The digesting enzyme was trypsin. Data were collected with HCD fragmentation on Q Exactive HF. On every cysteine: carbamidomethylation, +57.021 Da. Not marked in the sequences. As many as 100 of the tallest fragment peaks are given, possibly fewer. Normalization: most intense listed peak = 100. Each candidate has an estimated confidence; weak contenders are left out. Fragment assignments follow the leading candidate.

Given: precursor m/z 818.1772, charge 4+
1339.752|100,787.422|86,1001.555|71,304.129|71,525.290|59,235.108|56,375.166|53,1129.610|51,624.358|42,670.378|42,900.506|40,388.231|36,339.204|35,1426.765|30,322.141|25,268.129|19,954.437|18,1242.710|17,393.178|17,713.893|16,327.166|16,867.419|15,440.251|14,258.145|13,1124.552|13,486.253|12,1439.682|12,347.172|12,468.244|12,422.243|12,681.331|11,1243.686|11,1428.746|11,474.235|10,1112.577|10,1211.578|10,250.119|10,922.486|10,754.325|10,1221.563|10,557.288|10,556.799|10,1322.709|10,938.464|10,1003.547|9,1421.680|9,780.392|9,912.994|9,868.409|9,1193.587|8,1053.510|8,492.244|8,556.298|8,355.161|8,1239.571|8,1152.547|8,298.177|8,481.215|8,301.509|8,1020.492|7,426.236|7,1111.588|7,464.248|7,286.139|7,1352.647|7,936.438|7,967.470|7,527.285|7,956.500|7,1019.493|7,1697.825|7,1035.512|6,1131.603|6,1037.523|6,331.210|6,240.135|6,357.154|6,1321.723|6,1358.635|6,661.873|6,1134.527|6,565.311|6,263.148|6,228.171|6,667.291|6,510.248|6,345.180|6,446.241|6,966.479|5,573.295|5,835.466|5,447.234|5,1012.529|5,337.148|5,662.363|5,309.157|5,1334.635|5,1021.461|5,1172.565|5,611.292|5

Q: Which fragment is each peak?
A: y3 +GVR (331.210), y4 +G (388.231), y5 +H (525.290), y5++ (263.148), y6 +V (624.358), y7 +Y (787.422), y8 +L (900.506), y9 +T (1001.555), y10 +Q (1129.610), y10++ (565.311), y11 +L (1242.710), y12 +P (1339.752), y12++ (670.378), y13 +S (1426.765), y13++ (713.893), y17++ (912.994), y29+++ (1012.529), b2 +SF (235.108), b3 +S (322.141), b4 +A (393.178), b5 +V (492.244), b12 (1172.565), b13 +W (1358.635), y10-H2O (1111.588), y10-NH3 (1112.577), y10-H2O++ (556.298), y10-NH3++ (556.799), y12-H2O (1321.723), y12-NH3 (1322.709), y12-NH3++ (661.873), b3-H2O (304.129), b4-H2O (375.166), b5-H2O (474.235), a5 (464.248), int SAV-H2O (240.135), int SAV (258.145), int SPT-H2O (268.129), int SPT (286.139), int LSP (298.177), int PLQ (339.204), int SAVS (345.180), int SPLQ (426.236), int PLQT (440.251), int PTSLS (486.253)

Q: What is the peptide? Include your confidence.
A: SFSAVSITGNHAWSPTSLSPLQTLYVHGGVR
How sure: confident, 99%

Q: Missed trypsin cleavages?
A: The peptide contains none.